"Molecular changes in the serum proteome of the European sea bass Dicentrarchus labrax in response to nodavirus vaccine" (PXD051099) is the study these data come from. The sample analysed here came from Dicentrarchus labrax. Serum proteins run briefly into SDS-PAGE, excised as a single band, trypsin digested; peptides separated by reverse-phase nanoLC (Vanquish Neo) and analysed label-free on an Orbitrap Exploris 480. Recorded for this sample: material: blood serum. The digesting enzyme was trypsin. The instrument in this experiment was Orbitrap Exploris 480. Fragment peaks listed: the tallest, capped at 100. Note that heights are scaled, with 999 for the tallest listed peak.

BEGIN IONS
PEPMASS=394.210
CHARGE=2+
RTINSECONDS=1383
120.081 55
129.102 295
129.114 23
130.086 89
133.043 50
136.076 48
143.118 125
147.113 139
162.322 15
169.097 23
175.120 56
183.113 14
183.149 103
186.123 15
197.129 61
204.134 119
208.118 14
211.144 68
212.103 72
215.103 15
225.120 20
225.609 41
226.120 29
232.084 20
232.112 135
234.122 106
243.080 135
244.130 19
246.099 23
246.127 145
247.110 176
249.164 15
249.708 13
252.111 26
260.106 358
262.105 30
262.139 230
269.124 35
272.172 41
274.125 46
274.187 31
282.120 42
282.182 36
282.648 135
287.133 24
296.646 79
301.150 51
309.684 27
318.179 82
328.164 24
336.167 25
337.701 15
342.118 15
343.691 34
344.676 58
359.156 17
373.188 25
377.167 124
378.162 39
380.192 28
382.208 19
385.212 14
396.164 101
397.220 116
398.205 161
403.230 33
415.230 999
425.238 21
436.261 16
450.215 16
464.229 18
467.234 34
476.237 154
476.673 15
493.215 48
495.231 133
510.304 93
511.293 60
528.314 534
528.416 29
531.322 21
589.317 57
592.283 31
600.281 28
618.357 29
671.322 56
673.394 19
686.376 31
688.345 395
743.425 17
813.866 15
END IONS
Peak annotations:
147.11	y_1 +K
204.13	y_2 +G
318.18	y_3 +N
415.23	y_4 +P
208.12	y_4 2+
528.31	y_5 +L
688.35	y_6 +C(cam)
344.68	y_6 2+
260.11	b_2 +VC(cam)
373.19	b_3 +L
129.10	y_1-H2O
130.09	y_1-NH3
186.12	y_2-H2O
301.15	y_3-NH3
397.22	y_4-H2O
398.21	y_4-NH3
511.29	y_5-NH3
671.32	y_6-NH3
232.11	a_2
183.15	internal LP-CO
211.14	internal LP
212.10	internal PN
269.12	internal PNG
382.21	internal LPNG
133.04	imm(C(cam))
First choice: VC(cam)LPNGK
Chance of being right: 0.99
Molecular formula: C33H58N10O10S | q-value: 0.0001 | Precursor neutral mass: 786.405 Da